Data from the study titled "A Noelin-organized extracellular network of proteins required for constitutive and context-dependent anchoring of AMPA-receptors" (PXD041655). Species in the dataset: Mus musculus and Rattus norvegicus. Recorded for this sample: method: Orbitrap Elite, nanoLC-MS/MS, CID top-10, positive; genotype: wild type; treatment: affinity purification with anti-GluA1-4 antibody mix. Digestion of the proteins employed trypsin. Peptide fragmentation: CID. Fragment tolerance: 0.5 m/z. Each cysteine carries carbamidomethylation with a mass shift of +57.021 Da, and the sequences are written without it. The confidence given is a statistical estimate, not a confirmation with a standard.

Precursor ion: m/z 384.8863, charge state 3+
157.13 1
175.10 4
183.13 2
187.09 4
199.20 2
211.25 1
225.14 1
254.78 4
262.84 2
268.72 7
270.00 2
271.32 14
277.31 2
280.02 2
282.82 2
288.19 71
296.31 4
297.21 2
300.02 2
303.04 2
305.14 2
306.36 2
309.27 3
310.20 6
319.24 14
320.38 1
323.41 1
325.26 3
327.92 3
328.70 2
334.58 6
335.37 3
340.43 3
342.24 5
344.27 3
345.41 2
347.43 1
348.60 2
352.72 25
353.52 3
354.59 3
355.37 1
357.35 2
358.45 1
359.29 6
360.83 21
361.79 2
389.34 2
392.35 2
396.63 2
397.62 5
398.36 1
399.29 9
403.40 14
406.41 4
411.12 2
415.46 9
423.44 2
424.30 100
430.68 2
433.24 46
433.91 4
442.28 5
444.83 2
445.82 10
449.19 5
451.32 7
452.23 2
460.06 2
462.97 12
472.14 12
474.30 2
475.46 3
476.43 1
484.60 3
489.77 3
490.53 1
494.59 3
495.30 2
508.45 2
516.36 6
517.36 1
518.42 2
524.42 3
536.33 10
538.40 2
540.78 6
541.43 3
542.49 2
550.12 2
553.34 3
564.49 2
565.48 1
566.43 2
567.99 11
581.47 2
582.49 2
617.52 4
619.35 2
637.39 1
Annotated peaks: 175.10: y1 +R, 288.19: y2 +L, 403.40: y3 +D, 516.36: y4 +I, 399.29: b3 +RIE, 536.33: b4 +H, 319.24: b5^2 +T, 433.24: b7^2 +ID, 424.30: b7-18^2, 517.36: y4 isotope
Leading candidate: RIEHTIDLR - 99%
Modifications: none; Elemental formula: C49H85N17O15; Error: -3.5 ppm; Matched intensity: 46%; Bond coverage: 6 of 8; Neutral mass: 1151.637 Da; Stretches of unproven order: R1-E3